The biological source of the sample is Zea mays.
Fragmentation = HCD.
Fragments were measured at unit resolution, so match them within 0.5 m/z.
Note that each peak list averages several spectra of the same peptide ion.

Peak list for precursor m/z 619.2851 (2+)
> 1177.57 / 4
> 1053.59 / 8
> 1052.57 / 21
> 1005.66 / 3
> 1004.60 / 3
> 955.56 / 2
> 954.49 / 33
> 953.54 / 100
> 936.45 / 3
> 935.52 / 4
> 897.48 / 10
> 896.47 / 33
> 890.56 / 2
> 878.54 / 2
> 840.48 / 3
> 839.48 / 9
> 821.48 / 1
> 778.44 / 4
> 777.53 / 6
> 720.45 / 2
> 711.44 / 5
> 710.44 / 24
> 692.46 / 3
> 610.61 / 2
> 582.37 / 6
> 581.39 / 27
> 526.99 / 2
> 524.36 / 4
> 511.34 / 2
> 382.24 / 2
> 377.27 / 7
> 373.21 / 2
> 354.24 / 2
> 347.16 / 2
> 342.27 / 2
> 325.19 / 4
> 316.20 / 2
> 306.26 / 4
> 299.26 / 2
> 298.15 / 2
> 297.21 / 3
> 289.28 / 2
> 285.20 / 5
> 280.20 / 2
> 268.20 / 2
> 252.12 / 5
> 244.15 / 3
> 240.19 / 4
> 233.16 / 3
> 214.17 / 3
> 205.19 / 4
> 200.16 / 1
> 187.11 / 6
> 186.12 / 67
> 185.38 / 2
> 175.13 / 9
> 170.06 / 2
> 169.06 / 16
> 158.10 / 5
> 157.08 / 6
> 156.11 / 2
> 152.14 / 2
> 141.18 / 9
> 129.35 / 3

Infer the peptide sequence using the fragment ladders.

Precursor m/z 619.2851 at 2+ works out to 1236.556 Da neutral mass.

y series (read from the C-terminus; start 19.018, water plus a proton):
y1 175.13: +156.11 = R
y2 306.26: +131.13 = M
y3 377.27: +71.01 = A
y4 524.36: +147.09 = F
y5 581.39: +57.03 = G
y6 710.44: +129.05 = E
y7 839.48: +129.04 = E
y8 896.47: +56.99 = G
y9 953.54: +57.07 = G
y10 1052.57: +99.03 = V
Last y -> MH+ (whole peptide): 184.99 = perhaps A + N, or G + K/Q (order unknown)

Series: b; read from: N-terminus; start: a proton (1.007):
b2 186.12: +185.11 = perhaps A + N, or G + K/Q (order unknown)
b3 285.20: +99.08 = V
b4 342.27: +57.07 = G

Reading, N- to C-terminus: (185.11 Da)VGGEEGFAMR (unresolved stretches are given as masses).

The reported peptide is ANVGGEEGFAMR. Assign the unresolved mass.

185.11 Da is AN, whose residues add up to 185.080.
Whole peptide: calculated 1236.556 Da, measured 1236.556.

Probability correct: 99%
Explained peaks: 157.08 [y1-H2O], 169.06 [b2-NH3], 175.13 [y1], 186.12 [b2], 268.20 [b3-NH3], 285.20 [b3], 306.26 [y2], 325.19 [b4-NH3], 342.27 [b4], 377.27 [y3], 382.24 [b5-NH3], 511.34 [b6-NH3], 524.36 [y4], 526.99 [y10++], 581.39 [y5], 582.37 [y5 isotope], 692.46 [y6-H2O], 710.44 [y6], 711.44 [y6 isotope], 821.48 [y7-H2O], 839.48 [y7], 840.48 [y7 isotope], 896.47 [y8], 897.48 [y8 isotope], 935.52 [y9-H2O], 953.54 [y9], 954.49 [y9 isotope], 1052.57 [y10], 1053.59 [y10 isotope]